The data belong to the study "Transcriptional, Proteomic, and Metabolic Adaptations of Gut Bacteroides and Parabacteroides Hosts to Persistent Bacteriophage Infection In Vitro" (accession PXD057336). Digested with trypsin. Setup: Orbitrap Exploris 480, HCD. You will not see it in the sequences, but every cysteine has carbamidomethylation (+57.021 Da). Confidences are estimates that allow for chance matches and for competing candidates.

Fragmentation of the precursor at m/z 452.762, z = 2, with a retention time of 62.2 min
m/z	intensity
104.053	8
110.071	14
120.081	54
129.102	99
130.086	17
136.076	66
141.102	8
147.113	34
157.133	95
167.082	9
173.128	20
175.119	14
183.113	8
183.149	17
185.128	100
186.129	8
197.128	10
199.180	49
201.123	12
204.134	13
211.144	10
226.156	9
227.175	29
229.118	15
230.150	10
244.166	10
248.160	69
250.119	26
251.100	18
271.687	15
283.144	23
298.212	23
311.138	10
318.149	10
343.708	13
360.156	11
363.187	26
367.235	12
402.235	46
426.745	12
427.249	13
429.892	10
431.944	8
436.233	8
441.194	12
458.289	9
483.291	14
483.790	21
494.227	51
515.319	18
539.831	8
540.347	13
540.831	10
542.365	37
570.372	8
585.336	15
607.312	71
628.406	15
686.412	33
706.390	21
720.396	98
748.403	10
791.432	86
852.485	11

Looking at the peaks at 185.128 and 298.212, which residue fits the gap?
Gap of 113.084 observed, consistent with residue mass 113.084 for leucine or isoleucine (L/I).

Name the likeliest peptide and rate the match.
IAILMDTK
Assignment confidence: 99%
Not ruled out: none

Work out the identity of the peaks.
104.05: imm(M) | 129.10: y1-18 | 130.09: y1-17 | 147.11: y1 | 157.13: a2 | 185.13: b2 | 186.13: b2+i | 199.18: int. IL-28 | 227.18: int. IL | 230.15: y2-18 | 248.16: y2 | 298.21: b3 | 360.16: int. LMD | 363.19: y3 | 494.23: y4 | 607.31: y5 | 720.40: y6 | 791.43: y7

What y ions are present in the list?
y1, y2, y3, y4, y5, y6 and y7.

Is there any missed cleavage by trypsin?
No missed cleavages.